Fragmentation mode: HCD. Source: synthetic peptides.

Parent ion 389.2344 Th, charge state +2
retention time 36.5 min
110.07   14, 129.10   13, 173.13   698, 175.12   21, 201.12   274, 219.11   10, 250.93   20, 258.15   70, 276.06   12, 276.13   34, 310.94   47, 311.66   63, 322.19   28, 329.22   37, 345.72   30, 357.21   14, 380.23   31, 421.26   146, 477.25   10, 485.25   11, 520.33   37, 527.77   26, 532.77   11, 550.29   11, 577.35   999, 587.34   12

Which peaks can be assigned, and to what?
175.12: y_1 +R, 322.19: y_2 +F, 421.26: y_3 +V, 520.33: y_4 +V, 577.35: y_5 +G, 345.72: y_6^2 +L, 201.12: b_2 +SL, 258.15: b_3 +G, 357.21: b_4 +V, 173.13: a_2, 329.22: a_4, 380.23: precursor-H2O^2

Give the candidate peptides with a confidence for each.
SLGVVFR
ID confidence: 0.99

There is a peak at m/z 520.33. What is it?
m/z 520.33: y_4, the last 4 residues (VVFR), charge 1+.

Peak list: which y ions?
y1, y2, y3, y4, y5 and y6.

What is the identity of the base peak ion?
That peak, m/z 577.35, is y_5: the last 5 residues (GVVFR), charge 1+.

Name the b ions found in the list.
b2, b3 and b4.